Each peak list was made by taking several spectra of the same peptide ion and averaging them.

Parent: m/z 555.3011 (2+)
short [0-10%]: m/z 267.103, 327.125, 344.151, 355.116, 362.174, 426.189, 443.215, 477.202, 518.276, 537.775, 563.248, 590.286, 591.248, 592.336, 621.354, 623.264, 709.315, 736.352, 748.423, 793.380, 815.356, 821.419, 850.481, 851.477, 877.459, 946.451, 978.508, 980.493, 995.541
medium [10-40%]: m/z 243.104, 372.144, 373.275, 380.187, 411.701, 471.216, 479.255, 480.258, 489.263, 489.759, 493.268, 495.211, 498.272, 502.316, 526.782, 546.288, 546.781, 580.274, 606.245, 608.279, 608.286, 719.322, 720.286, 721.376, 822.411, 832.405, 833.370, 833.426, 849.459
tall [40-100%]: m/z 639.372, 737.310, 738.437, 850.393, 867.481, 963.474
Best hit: GGQEVHELIK (confident, 99%)
Mods: none; Molecular formula: C48H80N14O16; Calculated mass: 1108.5877 Da; Bond coverage: 9 of 9; Order taken from the database: none
Assigned peaks: b3 243.104 | HE internal 267.103 | a4 344.151 | b4-NH3 355.116 | HEL-H2O internal 362.174 | b4 372.144 | y3 373.275 | HEL internal 380.187 | a5 443.215 | b5 471.216 | VHEL internal 479.255 | y8-H2O^2+ 489.263 | y8-NH3^2+ 489.759 | HELI internal 493.268 | EVHE internal 495.211 | y8^2+ 498.272 | y4 502.316 | y9^2+ 526.782 | p-H2O^2+ 546.288 | p-NH3^2+ 546.781 | b6-NH3 591.248 | y5 639.372 | a7 709.315 | b7-NH3 720.286 | b7 737.310 | y6 738.437 | b8-NH3 833.370 | b8 850.393 | y7 867.481 | b9-NH3 946.451 | b9 963.474 | y8-NH3 978.508 | y8 995.541

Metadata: The sample derives from Zea mays. Ions fragmented via CID.